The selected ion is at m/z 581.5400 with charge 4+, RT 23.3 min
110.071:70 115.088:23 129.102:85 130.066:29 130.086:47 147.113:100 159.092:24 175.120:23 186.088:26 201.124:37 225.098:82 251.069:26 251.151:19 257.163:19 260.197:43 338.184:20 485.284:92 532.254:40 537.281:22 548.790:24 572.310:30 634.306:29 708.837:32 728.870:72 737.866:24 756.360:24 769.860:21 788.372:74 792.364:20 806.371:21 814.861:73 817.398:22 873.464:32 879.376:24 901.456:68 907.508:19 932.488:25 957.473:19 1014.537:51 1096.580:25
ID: RLSQPLPDHHEELHAEQMR
Confidence: probable
Molecular formula: C98H155N33O31S | Theoretical neutral mass: 2322.1287 Da | Matched intensity: 23% | Backbone bonds with an ion: 5 of 18 | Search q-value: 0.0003 | Species: Mus musculus | Observed mass: 2322.131 Da | Order not fixed by the main ion series: R1-Q4, P5-L6, P7-D8, H9-H14, A15-M18
Peak labels: b(4) = 485.284, y(13)++ = 814.861, immonium H = 110.071, y(11)++ = 708.837, y(5) = 634.306, y(1) = 175.120, y(13)-NH3++ = 806.371, b(8) = 907.508

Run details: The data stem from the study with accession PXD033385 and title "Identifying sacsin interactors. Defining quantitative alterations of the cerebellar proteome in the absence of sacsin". The study's record names Homo sapiens and Mus musculus. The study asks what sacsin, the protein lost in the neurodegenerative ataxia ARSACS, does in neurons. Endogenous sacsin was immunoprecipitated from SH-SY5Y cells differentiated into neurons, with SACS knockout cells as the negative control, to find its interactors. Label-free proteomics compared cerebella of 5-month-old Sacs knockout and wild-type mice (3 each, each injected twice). Recorded for this sample: strain: C57BL/6; material: cerebellum; genotype: wild type; extract: whole tissue lysate (8 M urea); method: Orbitrap Exploris 480. Digestion enzyme: trypsin. Fragmentation method: HCD.